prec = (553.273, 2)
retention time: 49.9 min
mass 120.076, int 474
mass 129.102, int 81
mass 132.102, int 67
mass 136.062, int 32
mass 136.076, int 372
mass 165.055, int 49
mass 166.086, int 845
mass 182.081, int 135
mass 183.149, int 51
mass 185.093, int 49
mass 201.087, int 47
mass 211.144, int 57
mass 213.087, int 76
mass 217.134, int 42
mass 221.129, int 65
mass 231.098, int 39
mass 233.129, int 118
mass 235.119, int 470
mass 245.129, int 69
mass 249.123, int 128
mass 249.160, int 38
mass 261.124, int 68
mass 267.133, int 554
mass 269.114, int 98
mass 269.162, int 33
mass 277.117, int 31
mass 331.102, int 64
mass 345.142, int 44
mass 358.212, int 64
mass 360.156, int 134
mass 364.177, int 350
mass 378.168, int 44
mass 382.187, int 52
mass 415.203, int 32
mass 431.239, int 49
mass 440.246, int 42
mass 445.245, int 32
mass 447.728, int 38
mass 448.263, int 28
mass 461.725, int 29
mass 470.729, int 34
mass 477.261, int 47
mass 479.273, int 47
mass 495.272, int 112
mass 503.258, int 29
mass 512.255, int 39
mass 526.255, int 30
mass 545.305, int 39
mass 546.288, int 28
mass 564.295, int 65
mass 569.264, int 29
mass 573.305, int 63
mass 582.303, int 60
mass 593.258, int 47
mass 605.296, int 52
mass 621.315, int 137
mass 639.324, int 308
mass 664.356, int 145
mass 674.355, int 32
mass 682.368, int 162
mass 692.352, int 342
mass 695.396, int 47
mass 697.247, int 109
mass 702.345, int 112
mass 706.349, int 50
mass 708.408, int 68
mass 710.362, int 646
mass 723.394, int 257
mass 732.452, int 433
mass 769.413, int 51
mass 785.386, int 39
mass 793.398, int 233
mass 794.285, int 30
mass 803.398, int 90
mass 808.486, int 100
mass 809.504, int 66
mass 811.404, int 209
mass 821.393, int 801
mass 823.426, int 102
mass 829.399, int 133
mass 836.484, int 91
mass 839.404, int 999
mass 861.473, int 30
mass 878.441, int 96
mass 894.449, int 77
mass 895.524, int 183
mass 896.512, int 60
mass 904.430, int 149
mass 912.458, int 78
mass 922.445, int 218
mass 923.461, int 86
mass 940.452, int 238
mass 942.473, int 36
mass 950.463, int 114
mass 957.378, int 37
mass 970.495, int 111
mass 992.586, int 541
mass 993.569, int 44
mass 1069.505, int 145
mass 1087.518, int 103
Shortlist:
1. HPFLSGAETF | 99%
Mods: none | Formula: C52H72N12O15 | Calculated monoisotopic mass: 1104.5240 Da | Intensity explained: 54% | Cleavages seen: 8 of 9 | From protein: TOX high mobility group box family member 4 (TOX4, O94842) | Organism: Homo sapiens | Residues the ladder does not order: H1-P2
Marked peaks:
y1 166.086
int AE 201.087
int ET-H2O 213.087
int PF-CO 217.134
int ET 231.098
b2 235.119
int PF 245.129
y2-H2O 249.123
y2 267.133
int SGAE 345.142
int PFL 358.212
b3-H2O 364.177
y3-H2O 378.168
b3 382.187
int PFLS 445.245
b9-H2O++ 461.725
b9++ 470.729
b4-H2O 477.261
b4 495.272
b5-H2O 564.295
int PFLSGA 573.305
b5 582.303
y6-H2O 593.258
b6-H2O 621.315
b6 639.324
a7 682.368
b7-H2O 692.352
b7 710.362
a8 811.404
b8-H2O 821.393
b8 839.404
a9 912.458
b9-H2O 922.445
b9 940.452
y9-H2O 950.463

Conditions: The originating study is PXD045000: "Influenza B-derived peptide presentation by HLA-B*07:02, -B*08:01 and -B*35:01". Sample organism: Homo sapiens. The workflow contained no protease digestion step. Spectra were acquired on Q Exactive.